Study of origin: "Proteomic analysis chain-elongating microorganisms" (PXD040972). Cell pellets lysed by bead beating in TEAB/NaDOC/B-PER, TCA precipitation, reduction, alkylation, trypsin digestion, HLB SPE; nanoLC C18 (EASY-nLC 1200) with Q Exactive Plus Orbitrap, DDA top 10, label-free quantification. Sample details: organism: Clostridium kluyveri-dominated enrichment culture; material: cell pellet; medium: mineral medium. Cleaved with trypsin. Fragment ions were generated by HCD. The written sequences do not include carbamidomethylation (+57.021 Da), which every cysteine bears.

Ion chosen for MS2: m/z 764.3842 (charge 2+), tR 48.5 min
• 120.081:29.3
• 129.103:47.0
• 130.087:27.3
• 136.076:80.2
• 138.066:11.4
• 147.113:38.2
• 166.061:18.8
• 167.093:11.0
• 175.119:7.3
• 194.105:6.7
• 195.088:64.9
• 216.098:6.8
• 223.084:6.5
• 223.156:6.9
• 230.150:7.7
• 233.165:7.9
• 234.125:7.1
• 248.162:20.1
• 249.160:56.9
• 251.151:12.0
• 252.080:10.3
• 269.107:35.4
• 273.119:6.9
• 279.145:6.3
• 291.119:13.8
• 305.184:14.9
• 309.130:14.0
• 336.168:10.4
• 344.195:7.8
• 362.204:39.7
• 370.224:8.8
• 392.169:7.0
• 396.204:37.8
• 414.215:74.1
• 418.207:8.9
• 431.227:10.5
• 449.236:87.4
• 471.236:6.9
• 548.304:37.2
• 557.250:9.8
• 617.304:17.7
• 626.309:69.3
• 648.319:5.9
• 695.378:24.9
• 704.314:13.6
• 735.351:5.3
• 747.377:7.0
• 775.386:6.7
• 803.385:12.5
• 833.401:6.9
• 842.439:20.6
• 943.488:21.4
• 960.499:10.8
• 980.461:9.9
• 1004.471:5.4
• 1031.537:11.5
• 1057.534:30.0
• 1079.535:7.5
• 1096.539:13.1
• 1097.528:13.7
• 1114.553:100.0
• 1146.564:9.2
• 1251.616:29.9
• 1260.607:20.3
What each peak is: [(1114.55, "y11"), (449.24, "y5"), (136.08, "imm. Y"), (414.22, "b3"), (626.31, "y12++"), (195.09, "HG internal"), (249.16, "a2"), (129.10, "y1-H2O"), (362.20, "y4"), (147.11, "y1"), (396.20, "b3-H2O"), (548.30, "y6"), (1057.53, "y10"), (1251.62, "y12"), (120.08, "imm. F"), (130.09, "y1-NH3"), (695.38, "y7"), (943.49, "y9"), (842.44, "y8"), (248.16, "y2"), (617.30, "y12-H2O++"), (305.18, "y3"), (309.13, "HGN internal"), (1097.53, "y11-NH3"), (1096.54, "y11-H2O"), (251.15, "IH internal"), (167.09, "HG-CO internal"), (431.23, "y5-H2O"), (980.46, "b8"), (344.20, "y4-H2O"), (230.15, "y2-H2O"), (1079.54, "b9"), (273.12, "GNT internal"), (471.24, "b4"), (223.16, "IH-CO internal"), (833.40, "b7"), (216.10, "NT internal")]
Call: YIHGNTFFVSGGTK
Confidence in the match: high
Calculated mass: 1526.7518 Da
Backbone bonds with an ion: 12 of 13
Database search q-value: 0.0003
Neutral mass: 1526.754 Da